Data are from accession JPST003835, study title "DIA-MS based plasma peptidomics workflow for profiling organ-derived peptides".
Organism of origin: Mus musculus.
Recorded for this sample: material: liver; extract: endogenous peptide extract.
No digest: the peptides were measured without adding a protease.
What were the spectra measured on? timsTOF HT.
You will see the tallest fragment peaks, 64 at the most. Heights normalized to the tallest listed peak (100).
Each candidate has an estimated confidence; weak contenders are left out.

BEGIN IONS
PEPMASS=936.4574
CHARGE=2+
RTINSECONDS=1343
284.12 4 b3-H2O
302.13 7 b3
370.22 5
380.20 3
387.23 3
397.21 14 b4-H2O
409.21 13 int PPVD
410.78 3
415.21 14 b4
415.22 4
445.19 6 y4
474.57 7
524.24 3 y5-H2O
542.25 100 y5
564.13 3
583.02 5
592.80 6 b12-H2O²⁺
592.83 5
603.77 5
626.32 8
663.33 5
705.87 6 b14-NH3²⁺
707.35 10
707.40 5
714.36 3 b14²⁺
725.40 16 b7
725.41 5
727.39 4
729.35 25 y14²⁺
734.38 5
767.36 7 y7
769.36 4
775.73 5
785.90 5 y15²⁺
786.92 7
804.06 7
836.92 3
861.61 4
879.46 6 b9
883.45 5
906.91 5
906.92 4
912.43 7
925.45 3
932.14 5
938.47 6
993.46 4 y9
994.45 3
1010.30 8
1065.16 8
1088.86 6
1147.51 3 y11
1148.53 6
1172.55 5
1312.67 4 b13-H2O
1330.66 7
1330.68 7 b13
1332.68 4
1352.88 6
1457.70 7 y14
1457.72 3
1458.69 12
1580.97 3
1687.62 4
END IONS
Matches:
#1 EATLPGRPGPEPQPPVDD (very likely)
Formula: C81H126N22O29; Theoretical neutral mass: 1870.9061 Da; Error: -3.1 ppm; Intensity explained: 54%; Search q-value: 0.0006; Protein: Mitochondrial proton/calcium exchanger protein (Letm1, Q9Z2I0); Organism: Mus musculus; Neutral mass: 1870.900 Da; Residues whose order the peaks leave open: E1-T3, P5-R7, P8-G9, P10-E11, P12-Q13, P15-D18